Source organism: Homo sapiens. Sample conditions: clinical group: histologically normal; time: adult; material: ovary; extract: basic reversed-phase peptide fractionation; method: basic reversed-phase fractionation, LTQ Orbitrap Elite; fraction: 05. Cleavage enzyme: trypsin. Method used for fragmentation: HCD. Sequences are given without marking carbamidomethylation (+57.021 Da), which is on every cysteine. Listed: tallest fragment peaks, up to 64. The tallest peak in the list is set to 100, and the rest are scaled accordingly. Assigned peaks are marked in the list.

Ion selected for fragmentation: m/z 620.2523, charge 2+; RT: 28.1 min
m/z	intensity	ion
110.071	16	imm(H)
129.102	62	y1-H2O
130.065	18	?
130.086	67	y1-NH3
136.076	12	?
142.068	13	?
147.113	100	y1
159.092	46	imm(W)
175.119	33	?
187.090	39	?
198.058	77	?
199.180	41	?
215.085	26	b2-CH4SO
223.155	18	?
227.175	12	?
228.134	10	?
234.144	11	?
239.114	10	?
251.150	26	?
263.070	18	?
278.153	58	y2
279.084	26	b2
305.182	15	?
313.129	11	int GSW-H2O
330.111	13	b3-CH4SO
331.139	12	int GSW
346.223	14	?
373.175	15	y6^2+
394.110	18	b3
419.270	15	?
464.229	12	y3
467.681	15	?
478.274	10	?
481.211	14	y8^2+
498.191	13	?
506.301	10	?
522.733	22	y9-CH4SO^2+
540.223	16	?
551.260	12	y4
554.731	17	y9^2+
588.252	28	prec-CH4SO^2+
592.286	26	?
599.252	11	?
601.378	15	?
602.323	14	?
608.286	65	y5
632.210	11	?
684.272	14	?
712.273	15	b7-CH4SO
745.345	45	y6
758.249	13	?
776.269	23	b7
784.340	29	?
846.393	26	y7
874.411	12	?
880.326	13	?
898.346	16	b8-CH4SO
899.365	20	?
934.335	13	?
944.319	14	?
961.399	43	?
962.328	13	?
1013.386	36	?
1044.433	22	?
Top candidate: MM[+15.9949]DTHGSWMK
ID confidence: 85%
Could also be: M[+15.9949]MDTHGSWMK - 15%
Same sequence; the site is what is uncertain.
Calculated mass: 1238.4882 Da
Mass error: +1.5 ppm
Matched intensity: 50%
Bond coverage: 9 of 9
Protein match: Olfactomedin-like protein 1 (OLFML1, Q6UWY5)
Order taken from the database: none